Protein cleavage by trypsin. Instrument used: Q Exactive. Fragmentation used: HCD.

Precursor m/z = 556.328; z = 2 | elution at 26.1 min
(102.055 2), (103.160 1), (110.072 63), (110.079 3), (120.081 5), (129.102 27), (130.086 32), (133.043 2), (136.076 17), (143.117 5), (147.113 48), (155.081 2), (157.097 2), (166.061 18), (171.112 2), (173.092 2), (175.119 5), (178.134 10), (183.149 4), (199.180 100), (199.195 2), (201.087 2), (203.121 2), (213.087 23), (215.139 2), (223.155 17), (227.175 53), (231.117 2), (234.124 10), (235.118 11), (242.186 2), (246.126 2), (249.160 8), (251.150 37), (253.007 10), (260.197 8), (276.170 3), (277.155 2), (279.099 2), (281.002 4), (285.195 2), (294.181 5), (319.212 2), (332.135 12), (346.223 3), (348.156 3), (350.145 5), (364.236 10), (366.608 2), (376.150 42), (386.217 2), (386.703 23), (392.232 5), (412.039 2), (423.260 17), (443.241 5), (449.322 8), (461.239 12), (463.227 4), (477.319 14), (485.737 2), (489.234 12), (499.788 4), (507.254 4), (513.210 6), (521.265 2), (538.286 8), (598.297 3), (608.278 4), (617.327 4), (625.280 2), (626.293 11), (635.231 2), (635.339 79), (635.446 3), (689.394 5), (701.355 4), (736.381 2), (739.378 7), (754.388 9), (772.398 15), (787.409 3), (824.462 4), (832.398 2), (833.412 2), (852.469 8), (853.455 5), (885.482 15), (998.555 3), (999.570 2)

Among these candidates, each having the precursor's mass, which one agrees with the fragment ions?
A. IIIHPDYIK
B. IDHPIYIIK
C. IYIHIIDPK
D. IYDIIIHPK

A, peptide IIIHPDYIK. A count of matched b and y ions gives 14 for A, 7 for B, 4 for C and 4 for D.

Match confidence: very high
Annotated peaks: 147.113 -> y1 | 260.197 -> y2 | 423.260 -> y3 | 538.286 -> y4 | 635.339 -> y5 | 772.398 -> y6 | 386.703 -> y6²⁺ | 885.482 -> y7 | 443.241 -> y7²⁺ | 499.788 -> y8²⁺ | 227.175 -> b2 | 477.319 -> b4 | 689.394 -> b6 | 852.469 -> b7 | 129.102 -> y1-H2O | 130.086 -> y1-NH3 | 242.186 -> y2-H2O | 521.265 -> y4-NH3 | 617.327 -> y5-H2O | 754.388 -> y6-H2O | 199.180 -> a2 | 449.322 -> a4 | 824.462 -> a7 | 213.087 -> int. PD | 223.155 -> int. IH-CO | 235.118 -> int. HP | 249.160 -> int. YI-CO | 251.150 -> int. IH | 277.155 -> int. YI | 279.099 -> int. DY | 350.145 -> int. HPD | 364.236 -> int. IIH | 376.150 -> int. PDY | 463.227 -> int. IHPD | 489.234 -> int. PDYI | 513.210 -> int. HPDY | 110.072 -> H immonium | 136.076 -> Y immonium